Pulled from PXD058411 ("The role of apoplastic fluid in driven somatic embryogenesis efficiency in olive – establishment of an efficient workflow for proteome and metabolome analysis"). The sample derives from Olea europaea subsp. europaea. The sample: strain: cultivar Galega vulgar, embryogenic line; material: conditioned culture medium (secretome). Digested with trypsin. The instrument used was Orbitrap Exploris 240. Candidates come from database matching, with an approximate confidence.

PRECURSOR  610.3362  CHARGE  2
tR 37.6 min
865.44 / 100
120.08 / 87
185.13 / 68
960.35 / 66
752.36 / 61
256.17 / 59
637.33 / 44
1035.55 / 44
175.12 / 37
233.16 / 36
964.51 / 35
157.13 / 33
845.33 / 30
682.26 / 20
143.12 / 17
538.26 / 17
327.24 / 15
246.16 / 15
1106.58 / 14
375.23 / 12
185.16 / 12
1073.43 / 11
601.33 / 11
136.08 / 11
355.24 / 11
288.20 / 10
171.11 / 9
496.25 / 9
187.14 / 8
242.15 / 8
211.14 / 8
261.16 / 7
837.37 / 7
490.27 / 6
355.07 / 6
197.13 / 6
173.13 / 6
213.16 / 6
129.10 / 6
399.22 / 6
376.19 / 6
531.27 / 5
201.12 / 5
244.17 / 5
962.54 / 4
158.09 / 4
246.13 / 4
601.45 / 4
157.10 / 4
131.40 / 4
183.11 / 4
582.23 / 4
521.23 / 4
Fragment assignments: y(1) (175.12), y(2) (246.16), y(4) (538.26), y(5) (637.33), y(6) (752.36), y(7) (865.44), y(8) (964.51), y(9) (1035.55), y(10) (1106.58), b(2) (185.13), b(3) (256.17), b(4) (355.24), y(1)-NH3 (158.09), a(2) (157.13), a(4) (327.24), prec-H2O²⁺ (601.33), internal AV-CO (143.12), internal AV (171.11), internal VL-CO (185.16), internal VL (213.16), internal AAV (242.15), internal AVLD (399.22), immonium Y (136.08)
Leading candidate: LAAVLDVYEAR (prob. 99%)
Modifications: none
Formula: C55H90N14O17
Monoisotopic mass: 1218.6608 Da
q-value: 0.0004
Protein's organism: Olea europaea
Precursor neutral mass: 1218.658 Da
Order taken from the database: Y8-E9